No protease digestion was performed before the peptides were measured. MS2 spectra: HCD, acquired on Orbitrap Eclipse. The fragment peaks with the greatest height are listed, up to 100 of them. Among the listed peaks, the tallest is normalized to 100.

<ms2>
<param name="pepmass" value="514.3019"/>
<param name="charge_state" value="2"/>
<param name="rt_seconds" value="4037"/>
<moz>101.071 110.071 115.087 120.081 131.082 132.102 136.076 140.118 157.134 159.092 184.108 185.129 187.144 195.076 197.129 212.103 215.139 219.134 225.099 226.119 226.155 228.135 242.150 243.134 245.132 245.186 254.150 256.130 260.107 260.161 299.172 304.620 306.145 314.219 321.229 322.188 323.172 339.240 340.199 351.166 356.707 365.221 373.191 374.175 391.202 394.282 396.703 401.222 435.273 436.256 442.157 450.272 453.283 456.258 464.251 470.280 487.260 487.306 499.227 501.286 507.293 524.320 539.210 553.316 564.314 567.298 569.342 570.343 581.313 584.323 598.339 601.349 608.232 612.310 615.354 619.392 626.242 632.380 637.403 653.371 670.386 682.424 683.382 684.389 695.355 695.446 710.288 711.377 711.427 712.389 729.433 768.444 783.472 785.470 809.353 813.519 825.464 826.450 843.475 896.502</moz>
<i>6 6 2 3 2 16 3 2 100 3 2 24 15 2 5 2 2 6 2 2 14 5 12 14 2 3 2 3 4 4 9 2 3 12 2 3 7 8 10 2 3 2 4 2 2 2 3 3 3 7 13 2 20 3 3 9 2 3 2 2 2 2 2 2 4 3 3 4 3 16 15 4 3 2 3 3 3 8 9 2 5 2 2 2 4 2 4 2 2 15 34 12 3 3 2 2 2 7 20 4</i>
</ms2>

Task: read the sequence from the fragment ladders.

Precursor m/z = 514.3019, charge = 2+, neutral mass = 1026.589 Da.

Stepping through the y ions from the C-terminus, beginning from water plus a proton (19.018):
y1 132.102: +113.084 = L/I
y2 260.161: +128.059 = Q
y3 391.202: +131.041 = M
y5 632.380: +241.178 = a gap that may be K + L/I (this step gives no order)
y6 729.433: +97.053 = P
y7 843.475: +114.042 = N
End of the y ladder to MH+: 184.12 = a gap that may be A + L/I (this step gives no order)

b ladder, read from the N-terminal end, beginning with a proton (1.007):
b2 185.129: +184.122 = a gap that may be A + L/I (this step gives no order)
b3 299.172: +114.043 = N
b5 524.320: +225.148 = a gap that may be K + P (this step gives no order)
b6 637.403: +113.083 = L/I
b7 768.444: +131.041 = M
b8 896.502: +128.058 = Q
From: last b ion; to: whole peptide (MH+ - H2O); difference: 113.08 = L/I

Across the two ladders, b 524.320 to the complement of y 632.380: 128.10 = K

Partial sequence: {184.122}NPKLMQL. Mass does not tell L from I, so L stands for either.

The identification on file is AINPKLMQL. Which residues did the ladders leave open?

AI weighs 184.121, for the gap of 184.122.
Peptide mass: 1026.590 Da (calculated).

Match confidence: very strong, 99%
Ion assignments: 157.134 a2+, 729.433 y6+, 185.129 b2+, 843.475 y7+, 453.283 int INPK, 132.102 y1+, 598.339 int PKLMQ, 243.134 y2-NH3+, 226.155 int PK, 242.150 y2-H2O+, 768.444 b7+, 340.199 int NPK, 299.172 b3+, 637.403 b6+, 470.280 int PKLM, 632.380 y5+, 339.240 int PKL, 826.450 y7-NH3+, 101.071 imm(Q), 228.135 int IN, 896.502 b8+, 260.161 y2+, 260.107 int MQ, 373.191 y3-H2O+, 615.354 y5-NH3+, 619.392 b6-H2O+, 356.707 y6-NH3++, 212.103 int NP, 365.221 y6++, 184.108 int NP-CO, 374.175 y3-NH3+, 524.320 b5+, 501.286 int KLMQ, 391.202 y3+, 254.150 b5-NH3++, 245.132 int LM, 507.293 b5-NH3+, 487.260 y4-NH3+